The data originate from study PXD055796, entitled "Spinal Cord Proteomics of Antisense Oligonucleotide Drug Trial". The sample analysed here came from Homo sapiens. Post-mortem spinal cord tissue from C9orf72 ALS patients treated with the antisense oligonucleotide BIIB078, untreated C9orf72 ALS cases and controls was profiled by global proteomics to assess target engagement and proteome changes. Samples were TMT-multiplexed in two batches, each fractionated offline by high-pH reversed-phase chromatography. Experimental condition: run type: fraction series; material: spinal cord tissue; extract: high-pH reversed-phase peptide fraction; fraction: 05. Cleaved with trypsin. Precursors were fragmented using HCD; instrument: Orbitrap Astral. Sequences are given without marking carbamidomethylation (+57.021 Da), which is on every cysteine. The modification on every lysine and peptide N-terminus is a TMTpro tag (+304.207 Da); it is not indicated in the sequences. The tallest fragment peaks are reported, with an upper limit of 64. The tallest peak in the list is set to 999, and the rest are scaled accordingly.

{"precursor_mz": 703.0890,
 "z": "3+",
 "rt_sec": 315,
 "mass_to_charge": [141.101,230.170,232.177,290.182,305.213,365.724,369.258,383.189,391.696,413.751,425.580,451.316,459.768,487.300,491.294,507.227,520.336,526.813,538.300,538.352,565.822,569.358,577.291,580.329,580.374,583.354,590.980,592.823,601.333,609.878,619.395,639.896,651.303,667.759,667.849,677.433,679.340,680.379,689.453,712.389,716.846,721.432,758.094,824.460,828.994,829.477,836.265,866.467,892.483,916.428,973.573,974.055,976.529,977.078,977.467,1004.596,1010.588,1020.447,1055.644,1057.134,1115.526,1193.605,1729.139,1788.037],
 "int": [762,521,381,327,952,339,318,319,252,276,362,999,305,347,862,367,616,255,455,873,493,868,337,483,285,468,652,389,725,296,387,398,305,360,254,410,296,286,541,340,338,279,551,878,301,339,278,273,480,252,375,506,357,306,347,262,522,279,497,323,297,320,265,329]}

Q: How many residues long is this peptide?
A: Its length is 10 residues.

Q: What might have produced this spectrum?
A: KEDALLYQSK
How sure: almost certain, 99%

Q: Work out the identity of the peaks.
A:
| m/z | ion |
|---|---|
| 305.21 | intact tag |
| 369.26 | b1^2 |
| 451.32 | y1 |
| 491.29 | b3^2 |
| 520.34 | y2-H2O |
| 526.81 | b4^2 |
| 538.35 | y2 |
| 583.35 | b5^2 |
| 639.90 | b6^2 |
| 721.43 | b7^2 |
| 829.48 | y4 |
| 1055.64 | y6 |

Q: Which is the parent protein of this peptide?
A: Emerin (EMD, P50402), residues 79 to 88.

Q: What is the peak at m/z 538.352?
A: The ion at m/z 538.352 is y2, corresponding to the last 2 residues (SK), charge 1+.

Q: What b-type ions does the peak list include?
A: b1, b3, b4, b5, b6 and b7.

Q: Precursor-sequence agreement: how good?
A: The calculated m/z is 703.0908, so the error is -2.6 ppm.